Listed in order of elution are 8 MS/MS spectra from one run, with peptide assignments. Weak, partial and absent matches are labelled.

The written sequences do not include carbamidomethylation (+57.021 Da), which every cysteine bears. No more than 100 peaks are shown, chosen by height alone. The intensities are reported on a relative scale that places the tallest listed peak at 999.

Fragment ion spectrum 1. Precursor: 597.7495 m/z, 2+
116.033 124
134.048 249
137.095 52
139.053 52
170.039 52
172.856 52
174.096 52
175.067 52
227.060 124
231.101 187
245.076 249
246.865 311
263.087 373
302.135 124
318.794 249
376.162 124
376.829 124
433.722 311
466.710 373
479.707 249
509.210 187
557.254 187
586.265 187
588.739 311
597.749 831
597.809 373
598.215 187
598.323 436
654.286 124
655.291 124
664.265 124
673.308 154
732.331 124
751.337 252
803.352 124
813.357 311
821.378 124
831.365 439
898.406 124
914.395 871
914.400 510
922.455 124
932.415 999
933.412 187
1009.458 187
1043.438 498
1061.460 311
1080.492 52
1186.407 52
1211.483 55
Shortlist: {"YPTHSSSATED": "75%"}
Peak identities: 932.415 (b9); 597.749 (precursor²⁺); 914.400 (b9-H2O); 1043.438 (b10-H2O); 831.365 (b8); 263.087 (y2); 466.710 (b9²⁺); 588.739 (precursor-H2O²⁺); 813.357 (b8-H2O); 1061.460 (b10); 245.076 (y2-H2O); 586.265 (b5); 933.412 (b9 isotope); 116.033 (y1-H2O); 302.135 (internal-ATE); 655.291 (b6-H2O)

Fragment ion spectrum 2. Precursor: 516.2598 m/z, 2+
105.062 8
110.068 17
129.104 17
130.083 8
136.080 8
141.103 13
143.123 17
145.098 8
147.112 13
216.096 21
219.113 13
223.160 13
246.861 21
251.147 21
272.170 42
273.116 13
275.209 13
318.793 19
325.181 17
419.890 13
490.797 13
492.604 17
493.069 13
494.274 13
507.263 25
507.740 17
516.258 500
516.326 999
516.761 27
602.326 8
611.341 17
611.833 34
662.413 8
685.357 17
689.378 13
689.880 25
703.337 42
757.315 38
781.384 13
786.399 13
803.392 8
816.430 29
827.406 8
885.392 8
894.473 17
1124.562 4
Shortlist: {"HLDEFDKK": "60%"}
Peak identities: 516.258 (precursor²⁺); 757.315 (b6); 516.761 (precursor²⁺ isotope); 507.263 (precursor-H2O²⁺); 251.147 (b2); 507.740 (precursor-NH3²⁺); 110.068 (immonium H); 129.104 (y1-H2O); 894.473 (y7); 781.384 (y6); 147.112 (y1); 223.160 (a2); 275.209 (y2)

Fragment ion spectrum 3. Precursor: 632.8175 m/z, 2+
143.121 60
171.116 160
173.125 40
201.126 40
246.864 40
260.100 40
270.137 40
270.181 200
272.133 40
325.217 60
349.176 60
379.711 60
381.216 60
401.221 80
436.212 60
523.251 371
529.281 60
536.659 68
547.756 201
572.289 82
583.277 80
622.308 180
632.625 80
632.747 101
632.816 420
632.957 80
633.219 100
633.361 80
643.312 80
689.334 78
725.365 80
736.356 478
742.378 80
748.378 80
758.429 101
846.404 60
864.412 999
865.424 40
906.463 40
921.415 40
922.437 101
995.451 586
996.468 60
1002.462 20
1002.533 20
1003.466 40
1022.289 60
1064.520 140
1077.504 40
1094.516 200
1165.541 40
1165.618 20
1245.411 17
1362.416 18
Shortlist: unassigned

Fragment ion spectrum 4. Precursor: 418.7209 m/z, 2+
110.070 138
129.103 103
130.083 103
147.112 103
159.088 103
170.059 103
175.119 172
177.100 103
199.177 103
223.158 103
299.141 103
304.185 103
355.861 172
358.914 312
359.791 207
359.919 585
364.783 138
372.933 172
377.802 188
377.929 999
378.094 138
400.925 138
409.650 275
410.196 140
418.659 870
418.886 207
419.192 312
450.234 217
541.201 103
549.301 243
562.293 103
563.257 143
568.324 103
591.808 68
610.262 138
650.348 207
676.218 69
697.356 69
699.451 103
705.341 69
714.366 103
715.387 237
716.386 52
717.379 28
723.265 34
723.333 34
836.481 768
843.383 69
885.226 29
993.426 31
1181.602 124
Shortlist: no reliable match

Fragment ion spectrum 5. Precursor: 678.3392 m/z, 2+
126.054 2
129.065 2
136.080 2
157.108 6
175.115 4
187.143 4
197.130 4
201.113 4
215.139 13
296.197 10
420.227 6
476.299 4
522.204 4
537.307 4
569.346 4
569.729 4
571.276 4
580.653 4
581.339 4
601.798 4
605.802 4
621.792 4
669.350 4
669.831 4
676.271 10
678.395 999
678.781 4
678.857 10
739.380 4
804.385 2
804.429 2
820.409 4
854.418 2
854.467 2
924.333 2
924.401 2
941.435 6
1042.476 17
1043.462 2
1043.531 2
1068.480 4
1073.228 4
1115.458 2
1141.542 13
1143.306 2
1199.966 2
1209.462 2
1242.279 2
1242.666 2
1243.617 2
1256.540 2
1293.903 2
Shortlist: {"ITVTSDSDFSKR": "90%"}
Modifications: none
Molecular formula: C57H94N16O22
Precursor error: -6.6 ppm
Share of listed intensity explained: 9%
Stretches of unproven order: S5-D6, S7-D8, F9-K11
Peak identities: 1042.476 (y9); 1141.542 (y10); 215.139 (b2); 296.197 (b3-H2O); 157.108 (y1-H2O); 941.435 (y8); 669.350 (precursor-H2O²⁺); 175.115 (y1); 187.143 (a2); 197.130 (b2-H2O); 537.307 (y4); 571.276 (y10²⁺); 621.792 (y11²⁺); 669.831 (precursor-NH3²⁺); 739.380 (y6); 924.401 (y8-NH3)

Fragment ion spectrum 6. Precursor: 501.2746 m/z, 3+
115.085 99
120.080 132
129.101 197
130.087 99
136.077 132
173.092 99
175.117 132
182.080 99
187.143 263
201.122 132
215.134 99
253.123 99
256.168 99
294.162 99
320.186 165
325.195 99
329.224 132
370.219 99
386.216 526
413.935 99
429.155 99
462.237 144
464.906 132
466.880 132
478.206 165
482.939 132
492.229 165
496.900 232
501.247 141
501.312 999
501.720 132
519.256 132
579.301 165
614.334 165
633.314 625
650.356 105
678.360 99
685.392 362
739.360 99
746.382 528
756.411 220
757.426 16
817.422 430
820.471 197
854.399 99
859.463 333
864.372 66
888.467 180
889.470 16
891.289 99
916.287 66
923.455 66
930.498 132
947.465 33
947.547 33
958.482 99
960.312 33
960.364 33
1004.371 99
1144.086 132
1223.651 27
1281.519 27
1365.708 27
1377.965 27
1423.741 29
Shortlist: {"TKPSVTAAIDELEK": "80%"}
Peak identities: 633.314 (y5); 746.382 (y6); 817.422 (y7); 685.392 (b7); 756.411 (b8); 129.101 (y1-H2O); 888.467 (y8); 579.301 (y11-H2O²⁺); 130.087 (y1-NH3); 678.360 (b13²⁺); 889.470 (y8 isotope)

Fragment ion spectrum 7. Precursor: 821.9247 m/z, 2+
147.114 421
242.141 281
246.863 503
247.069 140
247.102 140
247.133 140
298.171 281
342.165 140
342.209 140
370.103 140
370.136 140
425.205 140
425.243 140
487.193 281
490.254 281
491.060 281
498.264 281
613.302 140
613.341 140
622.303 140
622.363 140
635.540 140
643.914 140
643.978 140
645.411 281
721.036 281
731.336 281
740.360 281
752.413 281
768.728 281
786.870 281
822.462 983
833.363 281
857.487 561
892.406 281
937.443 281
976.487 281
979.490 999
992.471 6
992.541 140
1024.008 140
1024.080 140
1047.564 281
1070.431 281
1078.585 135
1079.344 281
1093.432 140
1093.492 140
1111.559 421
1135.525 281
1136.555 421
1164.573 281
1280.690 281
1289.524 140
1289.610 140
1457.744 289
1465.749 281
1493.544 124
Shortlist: unknown

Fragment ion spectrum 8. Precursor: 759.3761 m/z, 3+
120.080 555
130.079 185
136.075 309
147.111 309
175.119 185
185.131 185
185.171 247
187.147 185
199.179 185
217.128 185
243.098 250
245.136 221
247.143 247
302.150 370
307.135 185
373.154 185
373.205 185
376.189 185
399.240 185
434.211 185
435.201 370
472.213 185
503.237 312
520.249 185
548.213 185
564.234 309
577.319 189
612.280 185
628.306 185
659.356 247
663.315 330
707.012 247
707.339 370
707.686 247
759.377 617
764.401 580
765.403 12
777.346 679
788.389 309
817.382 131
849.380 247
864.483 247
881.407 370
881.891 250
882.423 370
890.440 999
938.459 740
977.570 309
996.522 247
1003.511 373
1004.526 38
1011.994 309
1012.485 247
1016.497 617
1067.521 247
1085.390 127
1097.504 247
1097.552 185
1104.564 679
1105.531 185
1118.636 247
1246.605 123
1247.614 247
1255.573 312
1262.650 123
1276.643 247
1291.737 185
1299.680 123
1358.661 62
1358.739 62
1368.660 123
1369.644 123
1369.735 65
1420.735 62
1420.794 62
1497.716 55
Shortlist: {"IASMYSDVFSATILNVEQCK": "90%"}
Modifications: only the fixed ones
Molecular formula: C99H158N24O33S2
Precursor error: +8.8 ppm
Share of listed intensity explained: 31%
Stretches of unproven order: I1-A2, S3-F9, S10-A11, Q18-C19
Peak identities: 890.440 (y7); 777.346 (y6); 1104.564 (y9); 120.080 (immonium F); 1003.511 (y8); 435.201 (y3); 663.315 (y5); 1255.573 (b12-H2O); 136.075 (immonium Y); 147.111 (y1); 564.234 (y4); 849.380 (b8-H2O); 185.131 (b2); 373.205 (internal-SATI); 1262.650 (y11); 1368.660 (b13-H2O)

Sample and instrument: The sample under study is from Actinidia chinensis. The sample: material: extracellular vesicles from pollen; treatment: germinated pollen; medium: germination medium (10% sucrose, boric acid, calcium nitrate). Enzyme: trypsin. Instrument: TripleTOF 6600.